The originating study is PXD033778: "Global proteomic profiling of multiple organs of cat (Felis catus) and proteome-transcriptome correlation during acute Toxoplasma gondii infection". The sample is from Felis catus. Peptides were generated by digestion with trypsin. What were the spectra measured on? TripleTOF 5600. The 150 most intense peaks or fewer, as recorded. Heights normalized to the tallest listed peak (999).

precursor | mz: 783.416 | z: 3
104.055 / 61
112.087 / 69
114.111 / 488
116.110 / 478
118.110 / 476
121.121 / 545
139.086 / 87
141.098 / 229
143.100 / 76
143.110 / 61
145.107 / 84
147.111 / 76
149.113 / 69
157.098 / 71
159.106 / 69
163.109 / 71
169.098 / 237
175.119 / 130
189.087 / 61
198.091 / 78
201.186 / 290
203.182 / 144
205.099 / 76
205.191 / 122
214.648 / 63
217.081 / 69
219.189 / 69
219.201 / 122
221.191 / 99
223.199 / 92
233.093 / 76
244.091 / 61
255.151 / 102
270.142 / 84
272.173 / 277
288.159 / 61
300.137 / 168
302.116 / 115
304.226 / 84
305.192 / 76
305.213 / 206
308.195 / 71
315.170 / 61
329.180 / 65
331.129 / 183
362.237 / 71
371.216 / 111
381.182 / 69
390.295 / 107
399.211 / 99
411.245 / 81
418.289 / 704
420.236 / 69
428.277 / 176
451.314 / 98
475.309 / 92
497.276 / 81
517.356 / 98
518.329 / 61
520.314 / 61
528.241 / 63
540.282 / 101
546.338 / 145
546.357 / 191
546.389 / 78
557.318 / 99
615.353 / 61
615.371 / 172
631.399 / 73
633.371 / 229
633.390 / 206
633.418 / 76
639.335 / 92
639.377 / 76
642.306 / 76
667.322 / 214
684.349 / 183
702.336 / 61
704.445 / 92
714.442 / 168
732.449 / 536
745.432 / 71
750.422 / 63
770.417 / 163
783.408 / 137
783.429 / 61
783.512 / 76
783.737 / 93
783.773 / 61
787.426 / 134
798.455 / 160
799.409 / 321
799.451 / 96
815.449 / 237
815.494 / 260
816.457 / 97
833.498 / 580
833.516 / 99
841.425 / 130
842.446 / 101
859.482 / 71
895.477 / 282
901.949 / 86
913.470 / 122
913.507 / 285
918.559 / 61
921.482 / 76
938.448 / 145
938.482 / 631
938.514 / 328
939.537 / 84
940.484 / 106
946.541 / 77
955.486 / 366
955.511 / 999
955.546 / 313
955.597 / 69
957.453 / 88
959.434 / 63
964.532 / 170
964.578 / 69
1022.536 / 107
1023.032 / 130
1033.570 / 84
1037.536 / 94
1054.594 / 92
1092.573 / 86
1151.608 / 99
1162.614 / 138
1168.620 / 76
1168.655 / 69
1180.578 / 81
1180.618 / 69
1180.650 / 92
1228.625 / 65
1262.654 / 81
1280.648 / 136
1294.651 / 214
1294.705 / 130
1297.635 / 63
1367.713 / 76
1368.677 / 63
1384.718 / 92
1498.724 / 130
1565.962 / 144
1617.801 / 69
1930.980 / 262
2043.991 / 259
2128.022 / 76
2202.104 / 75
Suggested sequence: [iTRAQ8plex]-IQSVTMSENVPAMVERPR [99%]
Modified residues: an iTRAQ 8-plex tag on the N-terminus | Formula: C92[13C]7H170N29[15N]O31S2 | Monoisotopic mass: 2347.2295 Da | Explained intensity: 49% | Backbone bonds with an ion: 14 of 17 | Order not shown by the fragments: S7-E8, P11-A12, M13-V14
Peak identities: 104.055 M immonium; 112.087 R-17 immonium; 114.111 tag reporter; 116.110 tag reporter; 118.110 tag reporter; 121.121 tag reporter; 169.098 int. PA; 175.119 y1; 189.087 int. SE-28; 217.081 int. SE; 244.091 int. EN; 272.173 y2; 288.159 int. SVT; 300.137 int. PAM; 305.213 whole tag; 315.170 int. QSV; 390.295 a1; 411.245 y3-17; 418.289 b1; 428.277 y3; 540.282 y4-17; 546.357 b2; 557.318 y4; 615.371 b3-18; 633.390 b3; 684.349 y12-17^2+; 714.442 b4-18; 732.449 b4; 787.426 y6; 815.494 b5-18; 833.498 b5; 841.425 y7-17; 901.949 y16^2+; 938.482 y8-17; 946.541 b6-18; 955.511 y8; 957.453 y17-17^2+; 964.532 b6; 1033.570 b7-18; 1037.536 y9-17; 1054.594 y9; 1151.608 y10-17; 1162.614 b8-18; 1168.620 y10; 1180.618 b8; 1280.648 y11-17; 1294.651 b9; 1384.718 y12; 1498.724 y13-17; 1930.980 y17